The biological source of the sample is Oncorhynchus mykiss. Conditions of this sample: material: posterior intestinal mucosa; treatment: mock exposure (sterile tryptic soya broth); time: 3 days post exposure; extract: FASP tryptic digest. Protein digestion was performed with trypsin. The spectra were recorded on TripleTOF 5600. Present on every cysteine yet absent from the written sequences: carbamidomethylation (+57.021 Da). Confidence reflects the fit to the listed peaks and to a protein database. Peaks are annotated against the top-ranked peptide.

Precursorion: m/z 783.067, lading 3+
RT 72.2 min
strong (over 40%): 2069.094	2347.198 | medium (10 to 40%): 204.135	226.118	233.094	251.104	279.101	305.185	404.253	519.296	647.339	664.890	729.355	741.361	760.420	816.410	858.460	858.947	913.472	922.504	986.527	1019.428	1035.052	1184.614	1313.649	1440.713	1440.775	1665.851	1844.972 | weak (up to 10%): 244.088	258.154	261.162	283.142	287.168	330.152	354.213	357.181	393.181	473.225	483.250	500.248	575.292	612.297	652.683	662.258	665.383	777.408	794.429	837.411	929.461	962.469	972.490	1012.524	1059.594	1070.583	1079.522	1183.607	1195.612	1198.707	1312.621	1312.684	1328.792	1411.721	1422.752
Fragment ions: y2 at 204.14, y3 at 305.19, y4 at 404.25, y6 at 647.34, y7 at 760.42, y9 at 1059.59, y11 at 1328.79, y11++ at 664.89, y14++ at 858.46, y15++ at 922.50, y16++ at 986.53, y17 at 2069.09, y17++ at 1035.05, b2 at 279.10, b8 at 1019.43, b15++ at 972.49, y3-H2O at 287.17, y8-NH3 at 929.46, y12-NH3 at 1440.78, a2 at 251.10, precursor-NH3+++ at 777.41, precursor at 2347.20, int PQ at 226.12, int PQK at 354.21, int IQD at 357.18
Possible identities:
- YDPQKEEELRLWIQDVTGK	0.99
PTMs: none | Measured neutral mass: 2346.179 Da | Order not shown by the fragments: Y1-D2, L9-R10, L11-W12, Q14-D15, G18-K19